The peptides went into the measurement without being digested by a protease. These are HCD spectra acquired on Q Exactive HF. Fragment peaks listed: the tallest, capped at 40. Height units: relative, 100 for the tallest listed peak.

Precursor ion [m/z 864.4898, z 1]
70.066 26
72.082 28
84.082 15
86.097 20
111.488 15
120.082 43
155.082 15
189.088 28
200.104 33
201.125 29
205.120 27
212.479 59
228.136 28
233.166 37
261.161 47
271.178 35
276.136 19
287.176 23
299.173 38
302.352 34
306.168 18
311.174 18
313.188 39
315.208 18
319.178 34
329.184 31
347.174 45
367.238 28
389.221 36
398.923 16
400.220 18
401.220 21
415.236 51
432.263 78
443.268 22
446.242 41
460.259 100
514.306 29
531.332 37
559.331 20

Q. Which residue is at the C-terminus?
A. Valine, symbol V.

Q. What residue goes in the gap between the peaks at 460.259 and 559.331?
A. The gap is 99.072, which matches valine (V), residue mass 99.068.

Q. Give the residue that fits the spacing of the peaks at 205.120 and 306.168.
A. The peaks are 101.048 apart, matching threonine (T) with residue mass 101.048.

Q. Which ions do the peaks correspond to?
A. imm. V = 72.082, imm. L/I = 86.097, imm. F = 120.082, internal AGA = 200.104, y2+ = 205.120, internal GAV = 228.136, a2+ = 233.166, b2+ = 261.161, internal AGAV = 299.173, y3+ = 306.168, internal LAGA = 313.188, internal GAVT = 329.184, b4+ = 389.221, a5+ = 432.263, b5+ = 460.259, a6+ = 531.332, b6+ = 559.331

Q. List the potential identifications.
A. FLAGAVTSV - very high

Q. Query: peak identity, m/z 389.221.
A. The annotation at m/z 389.221 is b4+, which stands for the first 4 residues (FLAG), charge 1+.